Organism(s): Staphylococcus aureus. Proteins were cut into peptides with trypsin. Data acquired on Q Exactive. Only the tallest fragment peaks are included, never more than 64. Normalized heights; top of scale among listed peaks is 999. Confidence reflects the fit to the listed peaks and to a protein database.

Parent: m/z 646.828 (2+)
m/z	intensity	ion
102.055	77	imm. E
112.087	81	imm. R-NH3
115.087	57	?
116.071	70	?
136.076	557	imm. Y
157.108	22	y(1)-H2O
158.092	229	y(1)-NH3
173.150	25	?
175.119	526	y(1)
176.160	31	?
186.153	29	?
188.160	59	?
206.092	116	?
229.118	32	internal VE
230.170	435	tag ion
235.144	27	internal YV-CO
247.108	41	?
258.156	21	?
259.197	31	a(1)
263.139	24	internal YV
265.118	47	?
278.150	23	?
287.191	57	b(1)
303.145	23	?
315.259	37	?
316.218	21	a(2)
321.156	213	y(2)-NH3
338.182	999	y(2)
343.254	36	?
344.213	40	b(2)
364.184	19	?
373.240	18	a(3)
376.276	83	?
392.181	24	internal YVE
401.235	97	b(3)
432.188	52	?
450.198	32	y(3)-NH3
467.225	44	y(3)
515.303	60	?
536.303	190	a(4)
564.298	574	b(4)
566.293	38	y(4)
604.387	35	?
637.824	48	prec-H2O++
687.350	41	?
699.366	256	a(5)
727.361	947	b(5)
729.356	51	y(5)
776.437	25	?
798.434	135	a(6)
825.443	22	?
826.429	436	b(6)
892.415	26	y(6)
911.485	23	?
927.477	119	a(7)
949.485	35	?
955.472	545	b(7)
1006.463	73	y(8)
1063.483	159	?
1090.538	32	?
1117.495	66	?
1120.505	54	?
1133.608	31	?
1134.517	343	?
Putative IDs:
- (+229.16)-GGGYYVEYR: near certain
Elemental formula: C57[13C]4H86N13[15N]O17
Calculated mass: 1291.6400 Da
Protein: Aerobic glycerol-3-phosphate dehydrogenase (glpD, Q99UH2)
Position in protein: 159-167
Residues whose order the peaks leave open: none